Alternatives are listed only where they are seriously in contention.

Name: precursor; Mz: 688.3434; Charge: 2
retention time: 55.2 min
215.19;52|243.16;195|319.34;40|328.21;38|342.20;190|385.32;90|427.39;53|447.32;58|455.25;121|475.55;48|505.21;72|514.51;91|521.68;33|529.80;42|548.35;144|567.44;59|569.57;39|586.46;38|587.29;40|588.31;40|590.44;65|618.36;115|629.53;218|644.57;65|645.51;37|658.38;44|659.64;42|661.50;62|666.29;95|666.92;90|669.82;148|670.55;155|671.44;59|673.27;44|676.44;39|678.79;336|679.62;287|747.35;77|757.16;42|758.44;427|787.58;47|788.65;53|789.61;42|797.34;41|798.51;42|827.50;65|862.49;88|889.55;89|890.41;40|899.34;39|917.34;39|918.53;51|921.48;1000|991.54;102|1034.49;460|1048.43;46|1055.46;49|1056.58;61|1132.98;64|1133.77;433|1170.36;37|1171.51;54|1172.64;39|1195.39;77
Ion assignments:
- 328.21: y2
- 385.32: y3
- 514.51: y4
- 629.53: y5
- 758.44: y6
- 921.48: y7
- 1034.49: y8
- 1133.77: y9
- 567.44: y9^2
- 243.16: b2
- 342.20: b3
- 455.25: b4
- 618.36: b5
- 747.35: b6
- 862.49: b7
- 991.54: b8
- 1048.43: b9
- 215.19: a2
- 427.39: a4
- 590.44: a5
Peptide matches: {"IEVLYEDEGFR[Label:13C(6)]": 0.99}
Calculated monoisotopic mass: 1374.6763 Da
Error: -2.9 ppm
Matched intensity: 56%
Cleavages seen: 8 of 10
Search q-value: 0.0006
Measured neutral mass: 1374.672 Da

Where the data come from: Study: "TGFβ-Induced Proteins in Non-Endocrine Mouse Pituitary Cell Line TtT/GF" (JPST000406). Species of origin: Mus musculus. Recorded for this sample: strain: TtT/GF; material: cultured cells; silac mix: vehicle (light) and TGFβ (heavy); fraction: fraction 2. For digestion, trypsin was used. Mass spectrometer used: LTQ Orbitrap. Fragment tolerance: 0.5 m/z.